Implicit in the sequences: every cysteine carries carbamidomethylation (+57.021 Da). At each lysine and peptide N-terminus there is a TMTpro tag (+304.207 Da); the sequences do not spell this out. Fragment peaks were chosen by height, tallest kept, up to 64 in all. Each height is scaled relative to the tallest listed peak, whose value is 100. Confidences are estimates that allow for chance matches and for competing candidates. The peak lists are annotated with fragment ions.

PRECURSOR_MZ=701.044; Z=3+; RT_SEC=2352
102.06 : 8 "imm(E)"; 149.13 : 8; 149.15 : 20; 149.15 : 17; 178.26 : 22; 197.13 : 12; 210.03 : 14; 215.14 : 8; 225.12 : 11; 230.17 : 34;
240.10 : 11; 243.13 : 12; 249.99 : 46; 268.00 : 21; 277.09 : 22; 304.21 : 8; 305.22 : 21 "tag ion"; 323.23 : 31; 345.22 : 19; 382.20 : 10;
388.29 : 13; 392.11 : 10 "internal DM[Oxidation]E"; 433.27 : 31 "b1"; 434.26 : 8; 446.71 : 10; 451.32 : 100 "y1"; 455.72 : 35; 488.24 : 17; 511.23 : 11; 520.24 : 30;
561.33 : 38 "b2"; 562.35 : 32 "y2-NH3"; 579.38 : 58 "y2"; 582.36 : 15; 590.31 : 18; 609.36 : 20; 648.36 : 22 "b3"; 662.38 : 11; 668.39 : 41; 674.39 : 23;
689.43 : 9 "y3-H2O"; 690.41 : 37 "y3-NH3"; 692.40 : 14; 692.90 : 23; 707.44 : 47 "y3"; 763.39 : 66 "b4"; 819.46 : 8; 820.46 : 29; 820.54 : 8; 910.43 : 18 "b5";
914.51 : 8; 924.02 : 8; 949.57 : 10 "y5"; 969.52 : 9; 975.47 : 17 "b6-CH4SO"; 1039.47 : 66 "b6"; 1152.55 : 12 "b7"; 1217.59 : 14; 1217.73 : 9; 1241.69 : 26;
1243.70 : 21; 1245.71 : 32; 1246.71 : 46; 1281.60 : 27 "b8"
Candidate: QQSDM[Oxidation]ELEIQQK
Match probability: 99%
Calculated mass: 2100.1018 Da
Matched intensity: 43%
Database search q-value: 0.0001
Source protein: Isoleucine--tRNA ligase, mitochondrial (Iars2, Q8BIJ6)
Residues: 79-90
Precursor neutral mass: 2100.110 Da

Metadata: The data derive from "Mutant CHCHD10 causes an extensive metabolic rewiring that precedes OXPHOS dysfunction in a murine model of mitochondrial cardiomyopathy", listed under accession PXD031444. Sample species: Mus musculus. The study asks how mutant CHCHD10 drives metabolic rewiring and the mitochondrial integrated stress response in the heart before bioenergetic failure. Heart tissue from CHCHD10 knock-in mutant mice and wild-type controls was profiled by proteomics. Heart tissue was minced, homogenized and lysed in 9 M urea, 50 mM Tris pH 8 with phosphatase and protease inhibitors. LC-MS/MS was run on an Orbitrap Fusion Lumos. Sample conditions: material: heart. Proteolysis: trypsin. Recorded with HCD fragmentation (instrument: Orbitrap Fusion Lumos).